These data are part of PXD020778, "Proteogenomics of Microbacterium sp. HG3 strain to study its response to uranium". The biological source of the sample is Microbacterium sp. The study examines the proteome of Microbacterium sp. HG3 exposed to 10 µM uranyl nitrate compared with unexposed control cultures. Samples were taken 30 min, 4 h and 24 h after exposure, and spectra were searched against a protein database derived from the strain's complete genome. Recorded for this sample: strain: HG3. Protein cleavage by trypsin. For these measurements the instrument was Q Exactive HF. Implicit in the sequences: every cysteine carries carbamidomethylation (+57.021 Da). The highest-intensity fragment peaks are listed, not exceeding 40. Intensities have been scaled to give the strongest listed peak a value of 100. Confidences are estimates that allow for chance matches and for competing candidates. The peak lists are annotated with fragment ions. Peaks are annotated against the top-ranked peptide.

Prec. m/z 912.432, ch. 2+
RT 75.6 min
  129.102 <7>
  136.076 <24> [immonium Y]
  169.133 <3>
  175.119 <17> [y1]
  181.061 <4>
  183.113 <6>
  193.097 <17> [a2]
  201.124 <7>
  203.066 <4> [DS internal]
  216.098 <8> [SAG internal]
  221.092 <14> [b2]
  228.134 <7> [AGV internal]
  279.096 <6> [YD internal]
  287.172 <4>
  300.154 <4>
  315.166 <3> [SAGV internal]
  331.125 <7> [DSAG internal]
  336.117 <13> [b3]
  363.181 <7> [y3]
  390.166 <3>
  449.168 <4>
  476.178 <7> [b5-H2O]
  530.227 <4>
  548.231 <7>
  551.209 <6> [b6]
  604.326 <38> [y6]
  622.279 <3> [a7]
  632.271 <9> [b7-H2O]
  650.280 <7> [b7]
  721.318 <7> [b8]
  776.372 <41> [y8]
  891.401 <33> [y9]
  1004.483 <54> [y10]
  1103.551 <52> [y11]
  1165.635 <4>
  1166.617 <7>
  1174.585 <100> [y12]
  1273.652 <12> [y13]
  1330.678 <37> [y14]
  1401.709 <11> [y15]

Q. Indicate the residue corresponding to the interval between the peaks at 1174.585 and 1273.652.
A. The interval measures 99.067 and matches valine (V), residue mass 99.068.

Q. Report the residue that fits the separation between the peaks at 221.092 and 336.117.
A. The gap equals 115.025 and corresponds to aspartate (D), which has a residue mass of 115.027.

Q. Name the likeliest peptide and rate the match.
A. GYDSAGVAVIDGDGALGMR (prob. 0.99)